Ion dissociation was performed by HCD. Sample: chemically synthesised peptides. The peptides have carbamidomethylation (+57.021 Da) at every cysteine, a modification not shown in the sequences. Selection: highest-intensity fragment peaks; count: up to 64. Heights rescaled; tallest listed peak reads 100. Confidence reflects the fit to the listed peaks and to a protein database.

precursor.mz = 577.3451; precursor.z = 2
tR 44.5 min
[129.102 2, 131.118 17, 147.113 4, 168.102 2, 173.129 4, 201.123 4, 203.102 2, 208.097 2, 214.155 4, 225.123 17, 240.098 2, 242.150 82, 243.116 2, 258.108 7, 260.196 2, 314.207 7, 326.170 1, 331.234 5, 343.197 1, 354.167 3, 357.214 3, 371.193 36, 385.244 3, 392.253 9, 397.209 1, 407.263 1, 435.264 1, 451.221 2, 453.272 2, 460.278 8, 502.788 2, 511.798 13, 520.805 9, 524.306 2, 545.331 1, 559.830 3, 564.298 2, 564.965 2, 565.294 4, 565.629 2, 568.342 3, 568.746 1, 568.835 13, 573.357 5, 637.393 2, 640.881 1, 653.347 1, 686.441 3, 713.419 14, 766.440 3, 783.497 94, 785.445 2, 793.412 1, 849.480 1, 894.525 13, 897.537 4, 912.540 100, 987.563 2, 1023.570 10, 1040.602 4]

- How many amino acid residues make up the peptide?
  Number of residues: 10.

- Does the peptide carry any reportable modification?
  Negative.

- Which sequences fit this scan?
  1. LQEPLLEALK, 0.99

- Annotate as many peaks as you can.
  m/z 147.113: y1 +K
m/z 260.196: y2 +L
m/z 331.234: y3 +A
m/z 460.278: y4 +E
m/z 573.357: y5 +L
m/z 686.441: y6 +L
m/z 783.497: y7 +P
m/z 392.253: y7++
m/z 912.540: y8 +E
m/z 1040.602: y9 +Q
m/z 520.805: y9++
m/z 242.150: b2 +LQ
m/z 371.193: b3 +E
m/z 129.102: y1-H2O
m/z 314.207: y3-NH3
m/z 894.525: y8-H2O
m/z 1023.570: y9-NH3
m/z 511.798: y9-H2O++
m/z 225.123: b2-NH3
m/z 354.167: b3-NH3
m/z 451.221: b4-NH3
m/z 564.298: b5-NH3
m/z 214.155: a2
m/z 343.197: a3
m/z 568.342: prec-H2O++
m/z 568.835: prec-NH3++
m/z 240.098: internal QE-H2O
m/z 258.108: internal QE
m/z 453.272: internal EPLL
m/z 524.306: internal PLLEA
m/z 637.393: internal PLLEAL